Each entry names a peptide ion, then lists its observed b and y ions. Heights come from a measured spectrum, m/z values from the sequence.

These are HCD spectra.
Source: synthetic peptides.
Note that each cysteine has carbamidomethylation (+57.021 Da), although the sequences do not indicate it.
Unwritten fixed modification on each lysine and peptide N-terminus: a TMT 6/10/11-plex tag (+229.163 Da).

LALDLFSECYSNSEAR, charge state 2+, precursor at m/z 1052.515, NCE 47
175.119	57	y1
246.156	49	y2
343.254	100	b1
375.199	7	y3
414.291	67	b2
462.231	6	y4
527.375	15	b3
576.274	4	y5
642.402	95	b4
663.306	5	y6
755.486	21	b5
826.369	3	y7
902.555	7	b6
986.400	4	y8
989.587	2	b7
1349.543	2	y11
1462.627	3	y12

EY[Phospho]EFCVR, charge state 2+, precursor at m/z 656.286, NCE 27
175.119	100	y1
274.187	44	y2
359.213	21	b1
434.218	18	y3
581.286	37	y4
602.242	6	b2
710.329	4	y5
731.285	38	b3
878.353	20	b4
953.359	7	y6
1038.384	30	b5
1137.453	29	b6

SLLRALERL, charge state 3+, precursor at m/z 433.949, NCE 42
132.102	4	y1
209.126	1	y3 2+
288.203	16	y2
317.202	70	b1
350.239	31	b4 2+
379.238	6	y6 2+
385.758	11	b5 2+
417.246	36	y3
430.286	100	b2
435.780	11	y7 2+
442.300	11	b6 2+
492.322	4	y8 2+
506.821	27	b7 2+
530.330	17	y4
543.370	25	b3
601.367	33	y5
699.471	1	b4

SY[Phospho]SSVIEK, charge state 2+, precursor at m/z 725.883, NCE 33
317.202	30	b1
376.276	100	y1
505.318	55	y2
560.232	12	b2
618.402	43	y3
734.296	15	b4
804.503	13	y5
833.364	22	b5
891.535	10	y6
946.448	24	b6
1075.491	26	b7
1134.565	6	y7

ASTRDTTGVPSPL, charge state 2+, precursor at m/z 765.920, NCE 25
229.155	100	y2
301.207	6	b1
316.187	6	y3
388.239	1	b2
413.239	69	y4
431.235	1	b6 2+
481.759	2	b7 2+
489.287	1	b3
510.270	5	b8 2+
512.308	3	y5
559.804	42	b9 2+
569.329	1	y6
608.330	19	b10 2+
645.388	2	b4
651.846	64	b11 2+
700.373	6	b12 2+
760.415	18	b5
771.425	9	y8
861.463	2	b6
962.510	3	b7
1042.553	1	y10
1118.600	90	b9
1143.600	2	y11
1230.632	6	y12
1302.685	27	b11

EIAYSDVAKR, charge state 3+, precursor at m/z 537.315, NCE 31
175.119	10	y1
302.211	2	y3 2+
351.745	100	y4 2+
359.213	8	b1
409.258	2	y5 2+
452.774	1	y6 2+
472.297	8	b2
534.306	2	y7 2+
543.334	18	b3
569.825	5	y8 2+
626.367	15	y9 2+
702.482	1	y4
706.397	7	b4
718.414	20	b9 2+
793.429	3	b5
904.541	2	y6
908.456	58	b6
1007.525	2	b7
1067.605	2	y7
1078.562	1	b8
1138.642	2	y8

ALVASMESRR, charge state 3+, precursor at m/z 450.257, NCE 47
175.119	66	y1
209.630	12	y3 2+
301.207	84	b1
331.220	2	y2
339.671	1	y5 2+
383.187	2	y6 2+
414.291	100	b2
418.252	4	y3
418.706	2	y7 2+
468.240	2	y8 2+
513.360	41	b3
524.782	2	y9 2+
547.295	2	y4
584.397	16	b4
671.429	5	b5
836.404	1	y7

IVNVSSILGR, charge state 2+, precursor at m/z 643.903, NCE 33
175.119	46	y1
232.140	11	y2
343.254	100	b1
345.224	9	y3
442.323	30	b2
458.309	4	y4
545.341	5	y5
556.366	19	b3
632.373	10	y6
655.434	9	b4
731.441	5	y7
742.466	5	b5
829.498	14	b6
845.484	17	y8
942.582	11	b7
944.552	36	y9
1055.666	5	b8
1112.688	3	b9

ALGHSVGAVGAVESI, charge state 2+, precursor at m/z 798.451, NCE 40
110.071	3	Imm-H
132.102	4	y1
219.134	5	y2
301.207	4	b1
414.291	5	b2
426.250	100	b7 2+
461.769	51	b8 2+
471.313	10	b3
511.303	11	b9 2+
539.814	27	b10 2+
575.333	7	b11 2+
608.372	13	b4
695.404	11	b5
794.472	3	b6
851.494	8	b7
922.531	5	b8
1021.599	2	b9
1078.621	4	b10
1149.658	2	b11

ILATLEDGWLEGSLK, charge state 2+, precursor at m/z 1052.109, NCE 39
343.254	100	b1
376.276	63	y1
456.338	75	b2
489.360	25	y2
527.375	66	b3
576.392	17	y3
628.423	53	b4
633.413	58	y4
741.507	20	b5
762.456	32	y5
870.550	20	b6
875.540	27	y6
985.577	41	b7
1042.598	27	b8
1061.619	7	y7
1118.641	43	y8
1228.677	12	b9
1233.668	14	y9
1341.762	7	b10
1362.710	11	y10
1470.804	5	b11
1475.794	7	y11
1527.826	2	b12
1576.842	8	y12
1614.858	3	b13
1647.879	7	y13
1760.963	7	y14

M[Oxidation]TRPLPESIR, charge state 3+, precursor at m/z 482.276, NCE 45
175.119	97	y1
288.203	9	y2
301.169	9	y5 2+
375.235	43	y3
377.206	7	b1
406.237	1	y7 2+
422.749	5	b5 2+
478.253	3	b2
484.288	58	y8 2+
534.812	15	y9 2+
535.797	4	b7 2+
601.330	100	y5
714.414	12	y6
811.467	78	y7
1068.616	1	y9

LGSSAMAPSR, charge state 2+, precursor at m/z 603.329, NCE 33
175.119	97	y1
262.151	7	y2
343.254	61	b1
359.204	26	y3
400.276	16	b2
430.241	14	y4
487.308	13	b3
561.281	11	y5
574.340	13	b4
632.318	11	y6
645.377	50	b5
719.350	13	y7
776.417	66	b6
806.383	12	y8
847.455	100	b7
863.404	77	y9
1031.539	22	b9